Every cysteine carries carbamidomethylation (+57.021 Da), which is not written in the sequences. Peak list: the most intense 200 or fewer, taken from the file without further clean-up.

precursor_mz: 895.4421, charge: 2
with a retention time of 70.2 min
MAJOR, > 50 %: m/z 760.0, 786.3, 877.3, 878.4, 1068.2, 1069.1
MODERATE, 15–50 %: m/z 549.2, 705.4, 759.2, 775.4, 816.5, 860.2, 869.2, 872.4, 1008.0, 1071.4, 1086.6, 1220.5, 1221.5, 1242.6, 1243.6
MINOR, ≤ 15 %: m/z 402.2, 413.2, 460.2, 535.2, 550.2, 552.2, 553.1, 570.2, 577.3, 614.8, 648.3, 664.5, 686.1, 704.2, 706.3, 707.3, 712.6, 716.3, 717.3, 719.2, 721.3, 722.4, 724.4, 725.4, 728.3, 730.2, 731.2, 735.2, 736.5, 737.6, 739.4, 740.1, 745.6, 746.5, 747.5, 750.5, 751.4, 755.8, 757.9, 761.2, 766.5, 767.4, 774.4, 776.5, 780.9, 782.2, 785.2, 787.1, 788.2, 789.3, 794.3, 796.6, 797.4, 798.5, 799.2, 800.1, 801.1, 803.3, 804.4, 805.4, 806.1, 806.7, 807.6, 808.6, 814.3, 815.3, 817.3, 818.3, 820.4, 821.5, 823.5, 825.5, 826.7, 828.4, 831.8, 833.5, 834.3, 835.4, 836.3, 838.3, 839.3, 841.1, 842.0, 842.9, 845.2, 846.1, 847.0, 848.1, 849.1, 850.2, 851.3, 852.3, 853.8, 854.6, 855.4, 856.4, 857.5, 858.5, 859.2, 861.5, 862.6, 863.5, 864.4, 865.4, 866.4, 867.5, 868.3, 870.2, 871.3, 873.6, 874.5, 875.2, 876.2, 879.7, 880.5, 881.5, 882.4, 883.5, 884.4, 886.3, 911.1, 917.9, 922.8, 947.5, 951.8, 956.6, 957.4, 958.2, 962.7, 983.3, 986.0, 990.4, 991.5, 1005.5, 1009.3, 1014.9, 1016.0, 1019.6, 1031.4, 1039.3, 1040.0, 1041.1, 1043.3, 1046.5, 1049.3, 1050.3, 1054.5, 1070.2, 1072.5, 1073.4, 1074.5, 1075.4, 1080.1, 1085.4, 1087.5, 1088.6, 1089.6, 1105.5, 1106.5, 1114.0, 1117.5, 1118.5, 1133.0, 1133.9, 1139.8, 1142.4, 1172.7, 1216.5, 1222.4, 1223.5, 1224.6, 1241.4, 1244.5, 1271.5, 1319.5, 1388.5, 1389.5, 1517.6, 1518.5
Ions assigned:
| m/z | ion |
|---|---|
| 402.2 | y4 |
| 549.2 | y5 |
| 648.3 | y6 |
| 705.4 | y7 |
| 804.4 | y8 |
| 1105.5 | y10 |
| 1220.5 | y11 |
| 759.2 | y14²⁺ |
| 816.5 | y15²⁺ |
| 570.2 | b6 |
| 800.1 | b8 |
| 1085.4 | b10 |
| 1142.4 | b11 |
| 552.2 | b6-H2O |
| 550.2 | y5 iso1 |
| 706.3 | y7 iso1 |
| 805.4 | y8 iso1 |
| 1106.5 | y10 iso1 |
| 1221.5 | y11 iso1 |
Peptide matches:
- SANPTVDDWVGVFSPAK - high
Elemental formula: C81H120N20O26 | Explained intensity: 12% | Cleavages seen: 10 of 16 | Neutral mass: 1788.870 Da | Order not fixed by the main ion series: S1-A2, P4-V6, S14-K17

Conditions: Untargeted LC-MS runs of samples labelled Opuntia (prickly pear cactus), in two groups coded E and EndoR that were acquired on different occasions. Enzyme used for proteolysis: trypsin. Fragmentation was carried out by CID. The fragment scans are low resolution (about ±0.5 m/z).